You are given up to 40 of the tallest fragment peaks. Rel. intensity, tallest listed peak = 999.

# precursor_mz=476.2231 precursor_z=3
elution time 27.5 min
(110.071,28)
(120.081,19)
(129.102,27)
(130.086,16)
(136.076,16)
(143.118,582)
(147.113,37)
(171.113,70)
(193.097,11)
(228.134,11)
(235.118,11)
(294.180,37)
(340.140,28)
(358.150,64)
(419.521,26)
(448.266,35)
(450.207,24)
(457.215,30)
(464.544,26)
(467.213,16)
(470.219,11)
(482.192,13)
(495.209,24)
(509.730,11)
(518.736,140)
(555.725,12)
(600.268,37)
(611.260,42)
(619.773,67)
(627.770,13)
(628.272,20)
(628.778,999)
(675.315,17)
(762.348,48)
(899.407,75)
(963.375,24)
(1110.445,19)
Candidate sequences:
- GIGYHHSSMYFK | 0.99
Molecular formula: C66H91N17O17S
Calculated mass: 1425.6500 Da
Bond coverage: 9 of 11
Residues the ladder does not order: S8-Y10
Marked peaks: y1 147.113, y2 294.180, y5 675.315, y6 762.348, y7 899.407, y7^2+ 450.207, y8^2+ 518.736, y9^2+ 600.268, y10^2+ 628.778, y10^3+ 419.521, y11^3+ 457.215, b2 171.113, b3 228.134, y1-H2O 129.102, y1-NH3 130.086, y8-H2O^2+ 509.730, y10-H2O^2+ 619.773, a2 143.118, p-H2O^3+ 470.219, int(GYH) 358.150, int(GYHH) 495.209, immonium H 110.071, immonium F 120.081, immonium Y 136.076

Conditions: Sample conditions: run type: standard. Fragmentation used: HCD. These are synthetic peptides, not a digest.